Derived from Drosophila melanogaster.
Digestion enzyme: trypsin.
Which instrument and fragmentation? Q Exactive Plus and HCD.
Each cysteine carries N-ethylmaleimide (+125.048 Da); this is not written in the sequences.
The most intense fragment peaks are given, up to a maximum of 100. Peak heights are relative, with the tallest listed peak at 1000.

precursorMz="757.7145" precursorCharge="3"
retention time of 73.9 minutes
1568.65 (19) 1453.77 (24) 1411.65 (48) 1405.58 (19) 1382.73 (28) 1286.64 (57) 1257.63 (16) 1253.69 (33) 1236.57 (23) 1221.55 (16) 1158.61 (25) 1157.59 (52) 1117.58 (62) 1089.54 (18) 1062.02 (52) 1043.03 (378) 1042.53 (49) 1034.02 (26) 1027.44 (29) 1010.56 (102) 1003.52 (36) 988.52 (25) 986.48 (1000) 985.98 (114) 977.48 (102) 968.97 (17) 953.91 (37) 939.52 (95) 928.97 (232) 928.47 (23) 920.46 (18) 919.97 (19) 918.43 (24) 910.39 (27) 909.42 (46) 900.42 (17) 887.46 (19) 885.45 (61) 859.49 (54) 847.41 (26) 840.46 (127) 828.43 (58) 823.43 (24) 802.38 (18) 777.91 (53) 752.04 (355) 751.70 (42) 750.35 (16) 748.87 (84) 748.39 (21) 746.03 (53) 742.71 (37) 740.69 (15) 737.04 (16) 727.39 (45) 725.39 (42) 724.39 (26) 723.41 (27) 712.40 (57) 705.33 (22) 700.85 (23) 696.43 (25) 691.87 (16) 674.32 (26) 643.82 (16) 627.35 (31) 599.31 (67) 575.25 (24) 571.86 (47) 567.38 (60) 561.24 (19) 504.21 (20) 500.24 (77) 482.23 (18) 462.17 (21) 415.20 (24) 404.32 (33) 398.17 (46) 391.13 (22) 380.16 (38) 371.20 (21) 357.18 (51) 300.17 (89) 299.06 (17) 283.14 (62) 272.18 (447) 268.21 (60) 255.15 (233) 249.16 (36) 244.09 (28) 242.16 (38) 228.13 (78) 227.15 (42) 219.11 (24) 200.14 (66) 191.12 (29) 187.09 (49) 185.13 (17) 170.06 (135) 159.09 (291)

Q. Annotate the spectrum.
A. y2 +LK[+8.0142] (268.21); y3 +K[+8.0142] (404.32); y4 +Y (567.38); y5 +E (696.43); y6 +Y (859.49); y8 +EE (1117.58); y9 +K[+8.0142] (1253.69); y9^2 (627.35); y10 +E (1382.73); y10^2 (691.87); y11 +A (1453.77); y11^2 (727.39); y12^2 +T (777.91); y13^2 +T (828.43); y14^2 +N (885.45); y15^2 +S (928.97); y16^2 +D (986.48); y17^2 +L (1043.03); b2 +WL (300.17); b3 +D (415.20); y15-18^2 (919.97); y15-17^2 (920.46); y16-18^2 (977.48); y17-18^2 (1034.02); a2 (272.18); p-17^3 (752.04); immonium W (159.09)

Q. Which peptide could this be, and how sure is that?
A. WLDSNTTAEK[+8.0142]EEYEYK[+8.0142]LK[+8.0142] (0.99)

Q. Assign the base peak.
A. At m/z 986.48: y16^2, corresponding to the last 16 residues (DSNTTAEKEEYEYKLK), charge 2+.

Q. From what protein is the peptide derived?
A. Heat shock protein 68 (Hsp68, O97125), residues 576 to 593.